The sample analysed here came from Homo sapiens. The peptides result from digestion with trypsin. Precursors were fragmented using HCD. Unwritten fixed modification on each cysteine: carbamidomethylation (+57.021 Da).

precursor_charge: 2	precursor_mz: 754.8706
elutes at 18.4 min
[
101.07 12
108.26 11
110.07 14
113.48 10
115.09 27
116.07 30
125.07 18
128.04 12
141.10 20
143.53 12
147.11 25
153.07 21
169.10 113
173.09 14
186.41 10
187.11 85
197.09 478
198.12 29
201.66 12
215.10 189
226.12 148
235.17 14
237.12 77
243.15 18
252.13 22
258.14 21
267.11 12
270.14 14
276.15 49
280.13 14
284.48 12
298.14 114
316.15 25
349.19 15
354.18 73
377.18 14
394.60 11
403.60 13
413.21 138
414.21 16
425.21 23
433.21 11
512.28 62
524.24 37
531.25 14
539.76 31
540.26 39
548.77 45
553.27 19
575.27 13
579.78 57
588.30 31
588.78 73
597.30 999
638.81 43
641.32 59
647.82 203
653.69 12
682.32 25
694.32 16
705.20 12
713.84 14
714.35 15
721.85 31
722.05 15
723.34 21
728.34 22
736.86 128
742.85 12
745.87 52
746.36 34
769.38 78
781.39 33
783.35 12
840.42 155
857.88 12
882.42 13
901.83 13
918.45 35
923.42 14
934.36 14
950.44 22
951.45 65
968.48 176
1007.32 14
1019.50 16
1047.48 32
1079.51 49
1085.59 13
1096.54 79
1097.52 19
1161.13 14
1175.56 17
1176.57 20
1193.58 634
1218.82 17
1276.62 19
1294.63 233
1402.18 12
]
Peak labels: 147.11 (y1 +K), 276.15 (y2 +E), 512.28 (y4 +VH), 641.32 (y5 +E), 769.38 (y6 +Q), 840.42 (y7 +A), 968.48 (y8 +Q), 548.77 (y9 2+ +Q), 1193.58 (y10 +P), 597.30 (y10 2+), 1294.63 (y11 +T), 647.82 (y11 2+), 215.10 (b2 +(+42.01)-TA), 316.15 (b3 +T), 258.14 (y2-H2O), 951.45 (y8-NH3), 539.76 (y9-H2O 2+), 540.26 (y9-NH3 2+), 588.30 (y10-H2O 2+), 588.78 (y10-NH3 2+), 1276.62 (y11-H2O), 638.81 (y11-H2O 2+), 197.09 (b2-H2O), 298.14 (b3-H2O), 116.07 (a1), 187.11 (a2), 745.87 (precursor-H2O 2+), 746.36 (precursor-NH3 2+), 173.09 (int AT), 198.12 (int PQ-CO), 226.12 (int PQ), 252.13 (int ATP-H2O), 267.11 (int HE), 270.14 (int ATP), 354.18 (int PQQ), 425.21 (int PQQA), 553.27 (int PQQAQ), 682.32 (int PQQAQE), 101.07 (Q immonium), 110.07 (H immonium)
Proposed peptides:
* (+42.01)-TATPQQAQEVHEK | 0.99
Elemental formula: C63H101N19O24; Monoisotopic mass: 1507.7267 Da; Matched intensity: 75%; Bonds covered: 10 of 12; Source protein: Triosephosphate isomerase (TPI1, P60174); Species: Homo sapiens; Precursor neutral mass: 1507.727 Da; Order taken from the database: T1-A2, V10-H11